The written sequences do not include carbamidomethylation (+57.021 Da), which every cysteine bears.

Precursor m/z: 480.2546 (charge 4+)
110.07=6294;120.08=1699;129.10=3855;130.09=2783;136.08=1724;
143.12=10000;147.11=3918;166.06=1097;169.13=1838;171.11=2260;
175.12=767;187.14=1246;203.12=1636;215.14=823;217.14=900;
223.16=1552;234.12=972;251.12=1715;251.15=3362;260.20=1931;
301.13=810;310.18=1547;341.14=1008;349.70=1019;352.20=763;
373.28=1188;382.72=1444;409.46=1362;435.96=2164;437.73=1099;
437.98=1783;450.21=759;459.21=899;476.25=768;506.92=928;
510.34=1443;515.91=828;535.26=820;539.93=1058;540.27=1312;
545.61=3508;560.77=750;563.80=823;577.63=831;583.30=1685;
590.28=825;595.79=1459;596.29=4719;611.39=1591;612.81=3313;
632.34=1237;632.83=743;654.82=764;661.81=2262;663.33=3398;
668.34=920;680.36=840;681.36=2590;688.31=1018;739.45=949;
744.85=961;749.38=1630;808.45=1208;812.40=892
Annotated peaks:
a2 143.12
imm(H) 110.07
y1 147.11
y1-H2O 129.10
y14^3+ 545.61
y1-NH3 130.09
b2 171.11
y2 260.20
y15^4+ isotope 437.98
imm(Y) 136.08
y15^3+ 583.30
y13^2+ 749.38
y5 611.39
y4 510.34
y14^4+ 409.46
y3^2+ 187.14
y3 373.28
y15^4+ 437.73
y6 739.45
b14^3+ 515.91
b11^2+ 590.28
internal THL 352.20
Best candidate: GILHYAHGDSQQTHLLK [firm, 99%]
Chemical formula: C85H132N26O25
Calculated mass: 1916.9857 Da
Mass error: +1.9 ppm
Matched intensity: 47%
Bonds covered: 9 of 16
Taxon: Homo sapiens
Measured neutral mass: 1916.989 Da
Stretches of unproven order: G1-I2, Y5-Q11

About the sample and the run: Source organism: Homo sapiens. Fragmentation mode: HCD.